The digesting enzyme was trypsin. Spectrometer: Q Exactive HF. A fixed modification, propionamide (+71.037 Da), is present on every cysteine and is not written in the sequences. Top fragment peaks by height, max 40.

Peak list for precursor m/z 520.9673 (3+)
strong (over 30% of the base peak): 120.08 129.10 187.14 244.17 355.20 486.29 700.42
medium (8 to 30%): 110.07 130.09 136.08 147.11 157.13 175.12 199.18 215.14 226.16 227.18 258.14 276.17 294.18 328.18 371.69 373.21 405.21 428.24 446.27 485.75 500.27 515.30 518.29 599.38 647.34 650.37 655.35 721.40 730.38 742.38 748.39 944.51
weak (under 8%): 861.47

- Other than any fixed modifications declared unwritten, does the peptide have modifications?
  None to report.

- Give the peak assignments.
  y1 +K 147.11
y2 +P 244.17
y3 +E 373.21
y4 +I 486.29
y5 +L 599.38
y6 +T 700.42
b2 +KE 258.14
b4 +EL 500.27
b5 +F 647.34
b6 +T 748.39
b7 +L 861.47
y1-H2O 129.10
y1-NH3 130.09
y2-H2O 226.16
y3-H2O 355.20
b6-H2O 730.38
b8-H2O 944.51
b11-H2O^2+ 650.37
internal TL-CO 187.14
internal LI-CO 199.18
internal TL 215.14
internal LI 227.18
immonium F 120.08

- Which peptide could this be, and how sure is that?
  #1 KEELFTLTLIEPK [0.99]